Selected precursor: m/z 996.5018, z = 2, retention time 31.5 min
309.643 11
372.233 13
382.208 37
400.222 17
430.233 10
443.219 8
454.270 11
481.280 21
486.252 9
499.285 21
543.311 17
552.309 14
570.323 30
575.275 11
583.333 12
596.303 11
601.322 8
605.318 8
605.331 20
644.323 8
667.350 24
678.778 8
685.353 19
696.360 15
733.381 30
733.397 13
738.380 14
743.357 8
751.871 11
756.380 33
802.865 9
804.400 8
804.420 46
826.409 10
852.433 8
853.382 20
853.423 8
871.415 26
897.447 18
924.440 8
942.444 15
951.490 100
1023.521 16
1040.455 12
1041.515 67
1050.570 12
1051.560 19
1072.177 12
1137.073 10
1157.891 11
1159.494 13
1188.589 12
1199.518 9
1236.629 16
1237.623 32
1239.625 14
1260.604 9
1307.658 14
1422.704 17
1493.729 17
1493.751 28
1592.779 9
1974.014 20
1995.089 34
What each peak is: y5 (605.331); y7 +GA (733.397); y8 +A (804.420); y9 +F (951.490); y10 +V (1050.570); y12 +DA (1236.629); y13 +A (1307.658); y14 +D (1422.704); y15 +A (1493.729); y16 +V (1592.779); b5 (400.222); b6 +V (499.285); b7 +A (570.323); b8 +D (685.353); b9 +A (756.380); b10 +D (871.415); b11 +A (942.444); b12 +V (1041.515); b13 +F (1188.589); b5-H2O (382.208); b6-H2O (481.280); b7-H2O (552.309); b8-H2O (667.350); b9-H2O (738.380); b11-H2O (924.440); b12-H2O (1023.521)
First choice: AGASIVADADAVFAGADMIVK
How sure: 99%
Elemental formula: C87H142N22O29S | Protein match: Alanine dehydrogenase (B7Z12_01575, A0A258DEA8) | Residues: 53-73 | Observed mass: 1990.989 Da | Order taken from the database: A1-I5, G15-A16, D17-K21

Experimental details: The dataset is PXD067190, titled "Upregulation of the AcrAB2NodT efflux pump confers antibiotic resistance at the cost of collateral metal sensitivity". The biological material was derived from Caulobacter vibrioides. The study asks what physiological cost comes from constitutive upregulation of the AcrAB2NodT efflux pump in a Caulobacter vibrioides tipR deletion mutant, which is sensitive to copper and other transition metals. Whole-cell proteomes of exponential-phase cultures, treated with copper for one hour, were analysed by LC-MS/MS. Conditions of this sample: material: whole cells (total protein fraction). enzyme=trypsin. Instrument for these spectra: timsTOF Pro.